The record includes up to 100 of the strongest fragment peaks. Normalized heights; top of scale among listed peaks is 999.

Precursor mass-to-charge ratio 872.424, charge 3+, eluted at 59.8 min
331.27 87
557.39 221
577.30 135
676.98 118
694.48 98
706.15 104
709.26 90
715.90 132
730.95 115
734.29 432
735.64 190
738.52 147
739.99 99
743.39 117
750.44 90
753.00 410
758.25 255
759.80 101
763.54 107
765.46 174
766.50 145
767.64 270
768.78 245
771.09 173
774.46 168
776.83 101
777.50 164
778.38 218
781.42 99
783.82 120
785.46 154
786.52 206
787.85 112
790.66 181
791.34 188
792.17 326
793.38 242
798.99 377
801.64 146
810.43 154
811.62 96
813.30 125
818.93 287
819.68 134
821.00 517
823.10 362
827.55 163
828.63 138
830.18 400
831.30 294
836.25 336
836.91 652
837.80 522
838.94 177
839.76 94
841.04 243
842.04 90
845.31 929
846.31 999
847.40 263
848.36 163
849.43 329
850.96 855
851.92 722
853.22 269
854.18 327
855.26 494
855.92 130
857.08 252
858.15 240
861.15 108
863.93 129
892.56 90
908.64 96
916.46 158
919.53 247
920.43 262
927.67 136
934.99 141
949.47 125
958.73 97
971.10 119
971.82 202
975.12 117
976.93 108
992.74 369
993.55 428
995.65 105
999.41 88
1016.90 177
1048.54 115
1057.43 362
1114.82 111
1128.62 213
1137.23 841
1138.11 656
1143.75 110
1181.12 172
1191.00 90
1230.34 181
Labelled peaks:
m/z 331.27: y2
m/z 557.39: y10++
m/z 706.15: y12++
m/z 734.29: y13++
m/z 778.38: b5
m/z 798.99: y14++
m/z 857.08: b13++
m/z 919.53: y16++
m/z 1057.43: y18++
m/z 1137.23: y19++
m/z 1230.34: y20++
Potential peptides: {"(cam)-VWC(cam)QFLQEGC(cam)HPLVTSAVDRR": "leaning"}

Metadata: The protease used was trypsin. The spectra were recorded with CID fragmentation. The fragment scans are low resolution (about ±0.5 m/z).